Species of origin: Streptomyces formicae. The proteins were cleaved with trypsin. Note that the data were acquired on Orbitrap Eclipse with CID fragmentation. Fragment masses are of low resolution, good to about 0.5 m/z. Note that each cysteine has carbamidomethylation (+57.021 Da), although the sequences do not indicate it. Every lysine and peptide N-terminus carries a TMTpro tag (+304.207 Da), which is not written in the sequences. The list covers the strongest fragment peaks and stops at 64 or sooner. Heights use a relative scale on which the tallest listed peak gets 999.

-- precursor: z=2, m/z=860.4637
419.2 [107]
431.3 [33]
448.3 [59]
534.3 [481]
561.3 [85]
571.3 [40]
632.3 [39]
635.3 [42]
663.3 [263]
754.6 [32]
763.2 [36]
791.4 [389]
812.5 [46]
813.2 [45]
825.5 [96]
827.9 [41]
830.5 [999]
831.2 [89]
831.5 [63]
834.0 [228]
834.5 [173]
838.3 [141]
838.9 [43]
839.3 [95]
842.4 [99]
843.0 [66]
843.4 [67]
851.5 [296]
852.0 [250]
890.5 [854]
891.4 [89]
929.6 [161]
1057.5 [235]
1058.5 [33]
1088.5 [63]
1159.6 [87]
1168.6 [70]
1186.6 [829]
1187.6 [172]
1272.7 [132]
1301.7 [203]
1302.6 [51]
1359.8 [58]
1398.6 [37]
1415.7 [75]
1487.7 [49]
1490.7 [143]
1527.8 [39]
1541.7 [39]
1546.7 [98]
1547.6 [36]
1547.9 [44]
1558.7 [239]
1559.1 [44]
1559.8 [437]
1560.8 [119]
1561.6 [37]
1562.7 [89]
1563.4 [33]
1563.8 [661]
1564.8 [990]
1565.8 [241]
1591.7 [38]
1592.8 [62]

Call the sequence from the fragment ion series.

Converting the precursor at m/z 860.4637 (2+) to neutral mass gives 1718.913 Da.

The y series goes from the C-terminus, and its starting value is water plus a proton (19.018):
y ion 448.3: +429.3 = an unassigned stretch
y ion 561.3: +113.0 = L/I
y ion 632.3: +71.0 = A
y ion 830.5: +198.2 = possibly P + T, or V + V
y ion 929.6: +99.1 = V
y ion 1057.5: +127.9 = Q
y ion 1186.6: +129.1 = E
y ion 1301.7: +115.1 = D
Whole peptide (MH+) minus the last y ion: 418.2 = N with the terminal +304.21

b series, read from the N-terminus, beginning at a proton (1.007):
b1 419.2: +418.2 = N with the terminal +304.21
b2 534.3: +115.1 = D
b3 663.3: +129.0 = E
b4 791.4: +128.1 = Q
b5 890.5: +99.1 = V
b7 1088.5: +198.0 = possibly P + T, or V + V
b8 1159.6: +71.1 = A
b9 1272.7: +113.1 = L/I
b10 1359.8: +87.1 = S
Remaining mass between the last b ion and MH+ - H2O: 342.1 = possibly R + W

From these steps alone: NDEQV[gap 198.0]ALS[gap 342.1]. L = Leu or Ile.

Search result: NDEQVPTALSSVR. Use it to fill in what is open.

PT accounts for the 198.0 gap (calc. 198.100).
SVR accounts for the 342.1 gap (calc. 342.202).
Its calculated mass is 1718.912 Da, and the precursor gives 1718.913.

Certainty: confident
Assigned peaks:
419.2	b1
431.3	y4-NH3
448.3	y4
534.3	b2
561.3	y5
632.3	y6
635.3	a3
663.3	b3
791.4	b4
812.5	y8-H2O
830.5	y8
851.5	precursor-H2O 2+
890.5	b5
891.4	b5 isotope
929.6	y9
1057.5	y10
1058.5	y10 isotope
1088.5	b7
1159.6	b8
1168.6	y11-H2O
1186.6	y11
1187.6	y11 isotope
1272.7	b9
1301.7	y12
1302.6	y12 isotope
1359.8	b10
1527.8	b12-H2O